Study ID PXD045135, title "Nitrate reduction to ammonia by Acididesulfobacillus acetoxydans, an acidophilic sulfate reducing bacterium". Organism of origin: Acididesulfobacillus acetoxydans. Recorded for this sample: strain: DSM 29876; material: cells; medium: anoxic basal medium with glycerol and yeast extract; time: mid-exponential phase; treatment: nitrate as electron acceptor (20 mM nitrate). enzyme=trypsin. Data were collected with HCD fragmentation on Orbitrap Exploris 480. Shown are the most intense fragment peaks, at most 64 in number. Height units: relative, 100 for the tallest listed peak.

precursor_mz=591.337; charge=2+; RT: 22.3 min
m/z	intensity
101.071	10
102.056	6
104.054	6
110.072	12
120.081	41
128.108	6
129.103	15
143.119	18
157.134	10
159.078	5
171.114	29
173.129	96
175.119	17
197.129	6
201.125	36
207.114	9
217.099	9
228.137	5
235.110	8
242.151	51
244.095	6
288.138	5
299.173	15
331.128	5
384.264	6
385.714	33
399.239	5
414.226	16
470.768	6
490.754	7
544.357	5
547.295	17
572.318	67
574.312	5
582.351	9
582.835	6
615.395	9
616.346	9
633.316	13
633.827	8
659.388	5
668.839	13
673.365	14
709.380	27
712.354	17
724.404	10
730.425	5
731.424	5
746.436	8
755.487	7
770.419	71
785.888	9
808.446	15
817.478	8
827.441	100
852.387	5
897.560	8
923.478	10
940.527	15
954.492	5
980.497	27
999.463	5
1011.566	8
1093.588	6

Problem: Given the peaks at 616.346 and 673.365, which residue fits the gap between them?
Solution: The gap is 57.019, which matches glycine (G), residue mass 57.021.

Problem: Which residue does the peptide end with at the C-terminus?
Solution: Arginine [R].

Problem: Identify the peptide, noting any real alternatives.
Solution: GLALGPGGAELAR
ID confidence: almost certain
Competing matches: none

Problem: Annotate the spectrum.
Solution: 175.119 -> y1; 616.346 -> y6; 673.365 -> y7; 770.419 -> y8; 385.714 -> y8^2+; 827.441 -> y9; 414.226 -> y9^2+; 940.527 -> y10; 470.768 -> y10^2+; 1011.566 -> y11; 171.114 -> b2; 242.151 -> b3; 143.119 -> a2; 102.056 -> immonium E
Likely also present: TVFSAGDLGDVHPNSVR, 3+, precursor 590.97. Ions: 201.125 -> b2; 572.318 -> y5; 709.380 -> y6; 808.446 -> y7; 923.478 -> y8; 980.497 -> y9; 1093.588 -> y10